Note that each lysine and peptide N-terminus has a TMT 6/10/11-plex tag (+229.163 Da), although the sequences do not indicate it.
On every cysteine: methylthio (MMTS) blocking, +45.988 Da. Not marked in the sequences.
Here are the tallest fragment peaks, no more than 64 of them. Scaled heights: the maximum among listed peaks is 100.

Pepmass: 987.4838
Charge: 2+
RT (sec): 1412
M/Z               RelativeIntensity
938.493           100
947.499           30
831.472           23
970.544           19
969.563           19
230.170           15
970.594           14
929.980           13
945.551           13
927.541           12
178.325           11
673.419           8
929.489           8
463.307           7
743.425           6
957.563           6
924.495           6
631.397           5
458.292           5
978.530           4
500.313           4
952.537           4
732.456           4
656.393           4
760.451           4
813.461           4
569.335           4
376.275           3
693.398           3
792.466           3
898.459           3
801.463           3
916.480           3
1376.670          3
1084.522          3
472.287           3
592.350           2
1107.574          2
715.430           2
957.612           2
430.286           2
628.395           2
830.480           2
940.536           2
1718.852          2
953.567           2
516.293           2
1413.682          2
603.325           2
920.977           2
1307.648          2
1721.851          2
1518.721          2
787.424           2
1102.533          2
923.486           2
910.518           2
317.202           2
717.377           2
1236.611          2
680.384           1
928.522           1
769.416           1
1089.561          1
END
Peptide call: NRS(+79.97)AEEGEVTESK
Assignment confidence: 0.99
Modified residues: phosphorylation on S3 | Chemical formula: C72[13C]8H135N20[15N]2O33P | Bonds covered: 10 of 12 | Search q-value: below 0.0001 | Protein's organism: Mus musculus | Precursor neutral mass: 1972.953 Da | Stretches of unproven order: N1-R2, G7-E8
Fragment annotation: intact tag (230.17), y1+ (376.28), y2+ (463.31), b2+ (500.31), b3-H3PO4+ (569.34), y3+ (592.35), y4+ (693.40), b5-H3PO4+ (769.42), y5+ (792.47), b6-H3PO4+ (898.46), parent-H3PO4++ (938.49), y7+ (978.53), b8-H3PO4+ (1084.52), y8-H2O+ (1089.56), y8+ (1107.57), y9+ (1236.61), y10+ (1307.65), y11-H3PO4+ (1376.67), b11-H3PO4+ (1413.68)

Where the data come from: Sample origin: Mus musculus. The sample: strain: C57BL/6J; material: quadriceps muscle; extract: TiO2 phosphopeptide enrichment (acetyl-lysine flow-through); sex: male; mixed groups: young, aged, aged + Corylin, pooled reference. The digesting enzyme was trypsin. Instrument | Orbitrap Fusion Lumos.